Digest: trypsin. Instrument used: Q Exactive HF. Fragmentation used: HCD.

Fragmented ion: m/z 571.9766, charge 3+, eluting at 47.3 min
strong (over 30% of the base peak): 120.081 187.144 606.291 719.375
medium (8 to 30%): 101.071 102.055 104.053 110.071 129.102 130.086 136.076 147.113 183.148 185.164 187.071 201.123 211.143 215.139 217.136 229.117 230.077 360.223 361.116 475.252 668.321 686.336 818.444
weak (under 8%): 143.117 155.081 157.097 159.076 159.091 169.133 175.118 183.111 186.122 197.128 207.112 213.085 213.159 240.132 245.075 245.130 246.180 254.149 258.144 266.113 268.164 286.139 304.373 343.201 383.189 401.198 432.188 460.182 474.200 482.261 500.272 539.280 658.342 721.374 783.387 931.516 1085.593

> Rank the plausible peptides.
TIEGVEGPLVIMDNVK
Match confidence: confident, 99%
Competing matches: none

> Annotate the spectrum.
- y1, 147.113
- y2, 246.180
- y3, 360.223
- y4, 475.252
- y5, 606.291
- y6, 719.375
- y7, 818.444
- y10, 1085.593
- b2, 215.139
- b4, 401.198
- b5, 500.272
- b7, 686.336
- b8, 783.387
- y1-H2O, 129.102
- y1-NH3, 130.086
- y3-NH3, 343.201
- b2-H2O, 197.128
- b4-H2O, 383.189
- b5-H2O, 482.261
- b7-H2O, 668.321
- a2, 187.144
- a7, 658.342
- internal GP, 155.081
- internal GV, 157.097
- internal EG-CO, 159.076
- internal PL-CO, 183.148
- internal LV-CO, 185.164
- internal EG, 187.071
- internal VE-CO, 201.123
- internal PL, 211.143
- internal LV, 213.159
- internal IM-CO, 217.136
- internal VE, 229.117
- internal DN, 230.077
- internal IM, 245.130
- internal GPL, 268.164
- internal EGV, 286.139
- internal MDN, 361.116
- internal IMDN, 474.200
- imm(E), 102.055
- imm(M), 104.053

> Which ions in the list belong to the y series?
y1, y2, y3, y4, y5, y6, y7 and y10.

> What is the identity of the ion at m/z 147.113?
The peak at m/z 147.113 is assigned to y1, which represents the last residue (K), charge 1+.

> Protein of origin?
Vacuolar proton pump subunit B (PCOR1329_LOCUS85538, A0ABN9YG72, Prorocentrum cordatum), residues 24 to 39.